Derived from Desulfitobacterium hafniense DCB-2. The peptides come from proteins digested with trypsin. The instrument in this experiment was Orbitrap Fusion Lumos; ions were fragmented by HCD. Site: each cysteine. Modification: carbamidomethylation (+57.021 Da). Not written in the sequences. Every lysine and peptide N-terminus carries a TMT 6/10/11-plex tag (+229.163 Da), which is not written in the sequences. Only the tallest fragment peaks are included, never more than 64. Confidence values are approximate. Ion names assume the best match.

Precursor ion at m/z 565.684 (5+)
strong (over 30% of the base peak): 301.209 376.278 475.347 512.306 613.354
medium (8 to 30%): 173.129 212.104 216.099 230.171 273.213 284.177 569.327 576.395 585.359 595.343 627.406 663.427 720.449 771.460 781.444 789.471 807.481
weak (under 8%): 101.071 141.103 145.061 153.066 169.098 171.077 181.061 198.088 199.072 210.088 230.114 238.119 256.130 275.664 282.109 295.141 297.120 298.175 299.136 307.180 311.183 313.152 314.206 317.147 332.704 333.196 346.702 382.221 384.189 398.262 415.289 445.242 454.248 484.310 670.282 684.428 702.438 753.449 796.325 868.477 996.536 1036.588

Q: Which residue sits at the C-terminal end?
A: Lysine, symbol K.

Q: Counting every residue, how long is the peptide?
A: Residue count: 25.

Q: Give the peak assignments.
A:
  376.278 y1
  475.347 y2
  576.395 y3
  663.427 y4
  720.449 y5
  807.481 y6
  1036.588 y8
  301.209 b1
  398.262 b2
  512.306 b3
  613.354 b4
  781.444 b6
  868.477 b7
  996.536 b9
  702.438 y5-H2O
  789.471 y6-H2O
  595.343 b4-H2O
  273.213 a1
  484.310 a3
  585.359 a4
  753.449 a6
  141.103 internal PA-CO
  145.061 internal SG
  169.098 internal PA
  198.088 internal NT-H2O
  212.104 internal PN
  216.099 internal NT
  230.114 internal QT
  238.119 internal PAS-H2O
  256.130 internal PAS
  295.141 internal PNT-H2O
  299.136 internal SQT-H2O
  313.152 internal PNT
  317.147 internal SQT
  384.189 internal NTPA
  101.071 Imm-Q
  230.171 intact tag

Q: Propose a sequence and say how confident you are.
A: APNTPASGANGDGSM(+15.99)SQTQSGSTVK, probability 0.99